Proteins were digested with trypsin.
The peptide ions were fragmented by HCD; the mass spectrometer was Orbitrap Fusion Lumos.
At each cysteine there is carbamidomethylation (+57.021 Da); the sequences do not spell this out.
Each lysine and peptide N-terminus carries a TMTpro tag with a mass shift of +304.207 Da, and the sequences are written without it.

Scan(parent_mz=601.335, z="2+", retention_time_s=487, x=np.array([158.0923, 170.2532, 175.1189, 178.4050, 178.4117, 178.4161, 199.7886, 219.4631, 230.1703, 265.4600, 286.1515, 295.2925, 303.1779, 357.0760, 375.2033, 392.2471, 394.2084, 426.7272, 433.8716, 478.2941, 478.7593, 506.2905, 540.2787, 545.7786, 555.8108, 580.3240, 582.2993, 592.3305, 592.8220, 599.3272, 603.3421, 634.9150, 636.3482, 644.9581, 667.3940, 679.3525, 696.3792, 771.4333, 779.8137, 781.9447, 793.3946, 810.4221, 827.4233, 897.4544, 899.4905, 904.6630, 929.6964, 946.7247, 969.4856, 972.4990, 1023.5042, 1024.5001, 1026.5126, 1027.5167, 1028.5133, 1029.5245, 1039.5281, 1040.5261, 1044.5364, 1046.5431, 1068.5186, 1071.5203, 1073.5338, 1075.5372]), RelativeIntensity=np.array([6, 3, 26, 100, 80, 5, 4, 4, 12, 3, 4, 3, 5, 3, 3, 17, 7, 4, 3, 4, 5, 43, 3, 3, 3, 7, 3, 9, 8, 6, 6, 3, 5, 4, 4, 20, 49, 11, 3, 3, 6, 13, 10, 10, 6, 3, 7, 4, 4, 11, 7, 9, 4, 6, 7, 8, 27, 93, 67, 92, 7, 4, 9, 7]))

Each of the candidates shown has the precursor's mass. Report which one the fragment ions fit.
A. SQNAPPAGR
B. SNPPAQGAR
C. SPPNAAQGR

Chosen: B (SNPPAQGAR). b and y ions with a match: 5 for A, 10 for B and 4 for C.

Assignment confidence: 0.99
Annotation: 696.38 is y7, 506.29 is b2, 175.12 is y1, 679.35 is y7-NH3, 392.25 is b1, 810.42 is y8, 771.43 is b5, 592.33 is parent-H2O^2, 592.82 is parent-NH3^2, 394.21 is internal-PPAQ, 158.09 is y1-NH3, 599.33 is y6, 899.49 is b6, 793.39 is y8-NH3, 603.34 is b3, 303.18 is y3, 286.15 is y3-NH3, 478.29 is a2, 582.30 is y6-NH3